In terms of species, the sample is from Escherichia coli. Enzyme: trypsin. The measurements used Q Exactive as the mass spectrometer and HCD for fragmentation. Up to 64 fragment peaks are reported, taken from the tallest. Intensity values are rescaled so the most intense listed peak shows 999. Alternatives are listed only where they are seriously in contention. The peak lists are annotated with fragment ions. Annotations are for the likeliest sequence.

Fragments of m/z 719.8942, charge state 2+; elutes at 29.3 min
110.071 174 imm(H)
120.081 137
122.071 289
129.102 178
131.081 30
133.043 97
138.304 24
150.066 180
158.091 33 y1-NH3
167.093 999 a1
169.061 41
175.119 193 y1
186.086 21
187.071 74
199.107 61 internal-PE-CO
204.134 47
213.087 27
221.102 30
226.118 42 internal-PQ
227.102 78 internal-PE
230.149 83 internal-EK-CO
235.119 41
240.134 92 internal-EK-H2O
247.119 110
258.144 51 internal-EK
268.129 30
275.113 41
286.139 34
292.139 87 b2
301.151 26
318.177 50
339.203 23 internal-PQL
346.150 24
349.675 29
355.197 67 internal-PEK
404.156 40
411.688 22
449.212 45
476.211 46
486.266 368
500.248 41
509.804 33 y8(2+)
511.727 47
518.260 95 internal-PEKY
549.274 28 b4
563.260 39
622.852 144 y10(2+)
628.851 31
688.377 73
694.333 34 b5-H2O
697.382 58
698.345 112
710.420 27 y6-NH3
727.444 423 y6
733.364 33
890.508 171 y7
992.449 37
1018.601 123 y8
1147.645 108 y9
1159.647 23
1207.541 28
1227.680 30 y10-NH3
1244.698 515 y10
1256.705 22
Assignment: (+57.02)-HPEKYPQLTIR
Match confidence: 70%
Other contenders: H(+57.02)PEKYPQLTIR - 20%
The fragments leave the site open.
Source protein: Autonomous glycyl radical cofactor (grcA, P68067)